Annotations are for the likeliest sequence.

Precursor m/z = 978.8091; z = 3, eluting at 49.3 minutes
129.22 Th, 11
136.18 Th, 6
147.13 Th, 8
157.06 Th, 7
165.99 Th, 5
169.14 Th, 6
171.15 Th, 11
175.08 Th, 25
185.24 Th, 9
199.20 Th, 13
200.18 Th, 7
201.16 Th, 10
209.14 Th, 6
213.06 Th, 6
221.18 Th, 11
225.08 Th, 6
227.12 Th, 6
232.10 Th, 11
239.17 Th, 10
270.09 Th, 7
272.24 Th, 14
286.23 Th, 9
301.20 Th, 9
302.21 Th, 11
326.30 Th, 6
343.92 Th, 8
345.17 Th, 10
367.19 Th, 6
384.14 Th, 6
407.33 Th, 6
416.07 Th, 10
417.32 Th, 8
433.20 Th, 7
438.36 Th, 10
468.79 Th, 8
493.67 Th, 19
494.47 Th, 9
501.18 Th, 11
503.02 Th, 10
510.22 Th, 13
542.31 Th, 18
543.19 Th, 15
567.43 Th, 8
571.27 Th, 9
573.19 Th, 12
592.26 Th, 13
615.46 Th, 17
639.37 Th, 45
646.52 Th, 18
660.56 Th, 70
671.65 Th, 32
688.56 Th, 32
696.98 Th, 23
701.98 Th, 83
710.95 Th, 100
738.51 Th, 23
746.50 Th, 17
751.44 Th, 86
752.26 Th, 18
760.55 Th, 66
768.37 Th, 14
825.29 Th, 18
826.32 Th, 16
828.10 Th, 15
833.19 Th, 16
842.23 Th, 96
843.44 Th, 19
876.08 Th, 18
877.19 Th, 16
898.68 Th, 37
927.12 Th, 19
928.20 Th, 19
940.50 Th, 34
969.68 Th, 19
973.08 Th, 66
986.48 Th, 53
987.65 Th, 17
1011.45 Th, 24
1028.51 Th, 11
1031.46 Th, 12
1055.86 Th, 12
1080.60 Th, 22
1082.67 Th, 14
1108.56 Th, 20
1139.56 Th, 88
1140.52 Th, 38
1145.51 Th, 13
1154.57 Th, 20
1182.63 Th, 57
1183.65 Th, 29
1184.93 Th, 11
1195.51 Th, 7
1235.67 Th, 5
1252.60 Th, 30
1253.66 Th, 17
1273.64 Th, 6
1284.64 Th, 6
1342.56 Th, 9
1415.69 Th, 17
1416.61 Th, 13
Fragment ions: y(1) (175.08), y(2) (272.24), y(4) (510.22), y(5) (639.37), y(7) (825.29), y(8) (940.50), y(9) (1011.45), y(11) (1139.56), y(12) (1252.60), y(13) (1415.69), b(3) (302.21), b(4) (417.32), b(4)++ (209.14), b(5) (573.19), b(9) (986.48), b(11) (1182.63), b(12)++ (660.56), b(13)++ (710.95), b(14)++ (760.55), b(15)++ (842.23), b(16)++ (898.68), b(17)++ (927.12), b(20)++ (1055.86), y(1)-H2O (157.06), y(12)-NH3 (1235.67), b(2)-H2O (227.12), b(13)-H2O++ (701.98), b(14)-H2O++ (751.44), b(15)-H2O++ (833.19), p-H2O+++ (973.08), Imm-Y (136.18), b(9) isotope (987.65), y(11) isotope (1140.52), b(11) isotope (1183.65), y(12) isotope (1253.66), y(13) isotope (1416.61)
Ranking:
#1 FPGDRDAVQPVHTVYIGAADADEHTPR, 99%
Mods: none | Precursor mass error: -0.1 ppm | Backbone bonds with an ion: 18 of 26 | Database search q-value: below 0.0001 | Order not shown by the fragments: F1-G3, D6-Q9, P10-V11, A21-D22, H24-T25

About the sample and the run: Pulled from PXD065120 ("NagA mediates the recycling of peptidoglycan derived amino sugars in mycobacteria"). Species of origin: Mycolicibacterium smegmatis. Recorded for this sample: material: whole cells; medium: Middlebrook 7H9; time: mid-exponential phase (OD600 0.8); genotype: nagA deletion mutant. Protease for the digest: trypsin. Recorded on Orbitrap Fusion. Fragments were measured at unit resolution, so match them within 0.5 m/z.